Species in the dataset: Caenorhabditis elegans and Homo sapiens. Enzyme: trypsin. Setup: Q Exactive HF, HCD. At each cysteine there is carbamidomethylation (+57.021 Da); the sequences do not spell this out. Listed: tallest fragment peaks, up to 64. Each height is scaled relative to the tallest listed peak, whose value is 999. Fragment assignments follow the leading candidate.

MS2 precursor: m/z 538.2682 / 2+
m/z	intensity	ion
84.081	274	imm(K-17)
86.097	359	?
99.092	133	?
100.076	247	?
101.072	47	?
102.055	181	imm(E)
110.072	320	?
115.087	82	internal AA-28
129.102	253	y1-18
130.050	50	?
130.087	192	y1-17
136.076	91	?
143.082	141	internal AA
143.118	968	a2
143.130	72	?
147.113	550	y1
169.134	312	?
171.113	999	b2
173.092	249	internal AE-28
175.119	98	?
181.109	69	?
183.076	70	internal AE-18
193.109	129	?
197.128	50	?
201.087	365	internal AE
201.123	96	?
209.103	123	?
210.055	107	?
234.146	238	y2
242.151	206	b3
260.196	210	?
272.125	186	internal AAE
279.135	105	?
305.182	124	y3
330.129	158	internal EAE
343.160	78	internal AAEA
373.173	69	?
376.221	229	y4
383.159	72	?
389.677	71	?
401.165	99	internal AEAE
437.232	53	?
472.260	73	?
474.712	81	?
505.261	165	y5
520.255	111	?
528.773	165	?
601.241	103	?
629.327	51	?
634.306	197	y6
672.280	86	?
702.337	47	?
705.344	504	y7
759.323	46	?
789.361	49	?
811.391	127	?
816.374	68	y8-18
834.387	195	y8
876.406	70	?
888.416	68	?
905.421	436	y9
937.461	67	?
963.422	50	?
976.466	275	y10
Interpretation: VAAEAEEAASK [near certain, 99%]
Matched intensity: 65%
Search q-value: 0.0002
Species: Caenorhabditis elegans